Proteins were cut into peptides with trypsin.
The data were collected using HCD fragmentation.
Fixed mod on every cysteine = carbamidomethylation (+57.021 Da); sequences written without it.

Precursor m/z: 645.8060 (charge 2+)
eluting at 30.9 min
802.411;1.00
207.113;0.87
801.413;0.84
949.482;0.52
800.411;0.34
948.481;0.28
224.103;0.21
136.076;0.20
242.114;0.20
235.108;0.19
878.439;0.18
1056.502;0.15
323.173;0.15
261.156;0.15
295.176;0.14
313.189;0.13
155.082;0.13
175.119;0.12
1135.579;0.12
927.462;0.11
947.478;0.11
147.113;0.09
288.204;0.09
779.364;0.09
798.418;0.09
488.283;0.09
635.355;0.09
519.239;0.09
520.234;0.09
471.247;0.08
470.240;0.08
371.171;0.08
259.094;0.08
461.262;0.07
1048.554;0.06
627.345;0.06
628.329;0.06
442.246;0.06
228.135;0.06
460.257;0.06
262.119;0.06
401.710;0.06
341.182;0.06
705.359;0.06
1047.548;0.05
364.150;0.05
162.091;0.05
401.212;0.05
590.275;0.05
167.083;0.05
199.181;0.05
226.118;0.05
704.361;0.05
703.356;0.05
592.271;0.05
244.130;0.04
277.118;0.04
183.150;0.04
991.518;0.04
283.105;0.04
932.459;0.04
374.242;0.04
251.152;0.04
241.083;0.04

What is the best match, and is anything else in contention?
SFEEYFNINK
P(correct): 99%

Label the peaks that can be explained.
immonium Y at 136.076, y1 at 147.113, a2 at 207.113, b2 at 235.108, y2-17 at 244.130, y2 at 261.156, b3 at 364.150, y3 at 374.242, y4 at 488.283, y8-17^2 at 520.234, y5 at 635.355, y6 at 798.418, y7 at 927.462, y8 at 1056.502
Probably mixed in: GPSVFPLAPCSR (2+, m/z 644.33): b2 at 155.082, y1 at 175.119, b3 at 242.114, b4 at 341.182, y4 at 519.239, y5 at 590.275, y6 at 703.356, y7 at 800.411, y8 at 947.478